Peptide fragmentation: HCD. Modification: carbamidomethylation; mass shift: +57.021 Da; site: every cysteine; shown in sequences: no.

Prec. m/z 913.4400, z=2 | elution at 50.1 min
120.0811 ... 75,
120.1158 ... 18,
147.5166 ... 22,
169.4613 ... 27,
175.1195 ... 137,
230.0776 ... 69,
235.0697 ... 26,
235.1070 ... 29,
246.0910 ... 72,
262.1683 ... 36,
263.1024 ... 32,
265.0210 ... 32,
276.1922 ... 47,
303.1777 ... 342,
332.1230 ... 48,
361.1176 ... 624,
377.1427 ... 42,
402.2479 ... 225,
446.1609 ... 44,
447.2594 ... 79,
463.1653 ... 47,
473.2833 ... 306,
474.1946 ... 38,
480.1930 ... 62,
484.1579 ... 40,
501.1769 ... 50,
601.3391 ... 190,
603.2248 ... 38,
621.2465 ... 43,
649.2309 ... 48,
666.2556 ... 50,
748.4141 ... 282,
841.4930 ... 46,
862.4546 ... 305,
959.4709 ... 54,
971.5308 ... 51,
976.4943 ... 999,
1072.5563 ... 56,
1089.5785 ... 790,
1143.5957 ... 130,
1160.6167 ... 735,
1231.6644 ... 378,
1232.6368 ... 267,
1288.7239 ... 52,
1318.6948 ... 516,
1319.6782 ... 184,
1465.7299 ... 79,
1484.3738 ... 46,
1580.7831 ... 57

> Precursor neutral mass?
M = (m/z − 1.00728) × 2 = 1824.865 Da.

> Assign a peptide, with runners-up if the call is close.
MNDFSAALNNFQAVQR - firm

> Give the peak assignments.
976.4943 (y8+) | 1089.5785 (y9+) | 1160.6167 (y10+) | 361.1176 (b3+) | 1318.6948 (y12+) | 1231.6644 (y11+) | 303.1777 (y2+) | 473.2833 (y4+) | 862.4546 (y7+) | 748.4141 (y6+) | 402.2479 (y3+) | 601.3391 (y5+) | 175.1195 (y1+) | 1143.5957 (y10-NH3+) | 120.0811 (imm. F) | 246.0910 (b2+) | 230.0776 (int ND) | 1580.7831 (y14+) | 1072.5563 (y9-NH3+) | 959.4709 (y8-NH3+) | 666.2556 (b6+) | 649.2309 (b6-NH3+) | 377.1427 (int NDF) | 263.1024 (int DF) | 235.1070 (int FS)

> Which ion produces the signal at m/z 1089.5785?
m/z 1089.5785 is y9+: the last 9 residues (LNNFQAVQR), charge 1+.